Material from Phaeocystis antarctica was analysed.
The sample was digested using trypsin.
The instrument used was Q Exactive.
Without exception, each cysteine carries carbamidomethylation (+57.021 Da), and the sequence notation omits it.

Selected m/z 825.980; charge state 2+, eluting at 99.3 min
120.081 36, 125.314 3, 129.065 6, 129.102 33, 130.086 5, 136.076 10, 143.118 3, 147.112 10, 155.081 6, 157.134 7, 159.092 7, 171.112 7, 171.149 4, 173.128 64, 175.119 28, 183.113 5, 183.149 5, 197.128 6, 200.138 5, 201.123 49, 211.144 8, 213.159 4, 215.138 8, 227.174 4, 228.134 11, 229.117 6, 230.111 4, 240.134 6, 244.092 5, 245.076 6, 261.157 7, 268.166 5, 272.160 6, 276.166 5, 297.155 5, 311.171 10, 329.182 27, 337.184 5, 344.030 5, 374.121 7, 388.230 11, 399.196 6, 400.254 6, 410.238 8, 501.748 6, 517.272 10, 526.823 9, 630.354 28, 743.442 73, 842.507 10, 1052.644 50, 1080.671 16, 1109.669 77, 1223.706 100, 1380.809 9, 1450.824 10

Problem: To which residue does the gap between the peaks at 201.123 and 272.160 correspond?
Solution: The gap amounts to 71.037; the matching residue is alanine (A) at residue mass 71.037.

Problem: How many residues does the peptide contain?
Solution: 16 amino acid residues.

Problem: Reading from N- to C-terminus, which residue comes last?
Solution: That is arginine (R).

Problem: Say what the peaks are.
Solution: 175.119 y1 +R; 388.230 y3 +NV; 517.272 y4 +E; 630.354 y5 +L; 743.442 y6 +I; 842.507 y7 +V; 1052.644 y9 +PL; 526.823 y9++; 1109.669 y10 +G; 1223.706 y11 +N; 1450.824 y14 +AGV; 201.123 b2 +TV; 272.160 b3 +A; 329.182 b4 +G; 183.113 b2-H2O; 311.171 b4-H2O; 410.238 b5-H2O; 173.128 a2; 129.065 internal-AG; 143.118 internal-VA-CO; 155.081 internal-GP; 171.112 internal-VA; 183.149 internal-PL-CO; 211.144 internal-PL; 213.159 internal-LV; 227.174 internal-IL; 228.134 internal-VAG; 244.092 internal-EN; 268.166 internal-GPL

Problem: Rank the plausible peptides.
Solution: TVAGVNGPLVILENVR
Estimated confidence: 0.99

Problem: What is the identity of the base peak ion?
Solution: The peak at m/z 1223.706 is y11: the last 11 residues (NGPLVILENVR), charge 1+.

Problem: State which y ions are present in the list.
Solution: y1, y3, y4, y5, y6, y7, y9, y10, y11 and y14.